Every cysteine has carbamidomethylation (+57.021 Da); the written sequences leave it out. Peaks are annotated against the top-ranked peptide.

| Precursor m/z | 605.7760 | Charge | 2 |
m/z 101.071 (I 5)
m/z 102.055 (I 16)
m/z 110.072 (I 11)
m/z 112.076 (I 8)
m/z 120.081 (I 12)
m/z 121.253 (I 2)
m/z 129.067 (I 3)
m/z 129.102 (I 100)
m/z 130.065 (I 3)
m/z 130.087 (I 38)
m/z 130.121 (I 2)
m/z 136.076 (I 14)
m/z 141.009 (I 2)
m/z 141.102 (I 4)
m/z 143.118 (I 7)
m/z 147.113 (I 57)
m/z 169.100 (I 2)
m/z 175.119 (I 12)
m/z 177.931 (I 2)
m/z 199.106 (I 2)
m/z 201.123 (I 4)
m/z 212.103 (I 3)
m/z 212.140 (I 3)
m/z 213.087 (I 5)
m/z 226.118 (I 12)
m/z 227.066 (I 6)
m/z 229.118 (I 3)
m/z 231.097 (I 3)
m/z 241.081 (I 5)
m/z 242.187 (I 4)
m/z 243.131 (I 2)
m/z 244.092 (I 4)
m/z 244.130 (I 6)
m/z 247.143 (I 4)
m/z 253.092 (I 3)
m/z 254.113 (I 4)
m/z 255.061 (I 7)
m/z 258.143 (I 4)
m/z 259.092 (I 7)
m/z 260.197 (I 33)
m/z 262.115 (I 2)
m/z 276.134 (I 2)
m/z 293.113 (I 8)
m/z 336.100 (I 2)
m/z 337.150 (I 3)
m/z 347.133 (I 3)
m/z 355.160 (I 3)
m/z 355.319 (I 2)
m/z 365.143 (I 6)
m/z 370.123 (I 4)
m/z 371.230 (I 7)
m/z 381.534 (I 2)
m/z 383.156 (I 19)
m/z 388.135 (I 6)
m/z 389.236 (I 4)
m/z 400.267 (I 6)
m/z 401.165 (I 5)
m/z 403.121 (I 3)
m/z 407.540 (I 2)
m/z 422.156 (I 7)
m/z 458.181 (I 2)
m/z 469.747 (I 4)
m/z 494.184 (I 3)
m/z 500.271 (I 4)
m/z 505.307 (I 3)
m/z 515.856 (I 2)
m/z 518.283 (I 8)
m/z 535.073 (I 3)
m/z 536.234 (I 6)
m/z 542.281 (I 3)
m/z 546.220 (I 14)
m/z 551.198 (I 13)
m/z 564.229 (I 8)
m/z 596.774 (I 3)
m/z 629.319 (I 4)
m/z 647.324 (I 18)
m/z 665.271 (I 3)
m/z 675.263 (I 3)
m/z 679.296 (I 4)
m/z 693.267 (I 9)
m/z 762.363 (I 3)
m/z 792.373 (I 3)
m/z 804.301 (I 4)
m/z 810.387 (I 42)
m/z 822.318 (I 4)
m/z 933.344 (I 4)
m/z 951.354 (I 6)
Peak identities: {"y1": 147.113, "y2": 260.197, "y3": 389.236, "y4": 518.283, "y5": 647.324, "y6": 810.387, "y7++": 469.747, "b3": 401.165, "b4": 564.229, "b5": 693.267, "b5++": 347.133, "b6": 822.318, "b7": 951.354, "y1-H2O": 129.102, "y1-NH3": 130.087, "y2-H2O": 242.187, "y3-H2O": 371.230, "y4-H2O": 500.271, "y5-H2O": 629.319, "y6-H2O": 792.373, "b2-H2O": 255.061, "b3-H2O": 383.156, "b4-H2O": 546.220, "b5-H2O": 675.263, "b6-H2O": 804.301, "b7-H2O": 933.344, "a4": 536.234, "prec-H2O++": 596.774, "int. EE-CO": 231.097, "int. EE-H2O": 241.081, "int. EI": 243.131, "int. DK": 244.130, "int. EE": 259.092, "int. YE": 293.113, "int. EEE-H2O": 370.123, "int. EEE": 388.135, "int. YEE": 422.156, "int. YEEE": 551.198, "imm. E": 102.055, "imm. Y": 136.076}
Candidate: (+27.99)-EDKYEEEIK
Match confidence: strong
Mods: formylation on the N-terminus | Monoisotopic mass: 1209.5401 Da | Bond coverage: 7 of 8 | Residues whose order the peaks leave open: E1-D2

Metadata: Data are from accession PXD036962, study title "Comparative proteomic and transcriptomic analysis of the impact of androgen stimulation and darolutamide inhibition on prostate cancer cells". The analysed material came from Homo sapiens. Conditions of this sample: strain: VCaP; material: prostate cancer cell line. The proteins underwent trypsin digestion. The fragmentation method was HCD, and the measurements were made on Q Exactive Plus.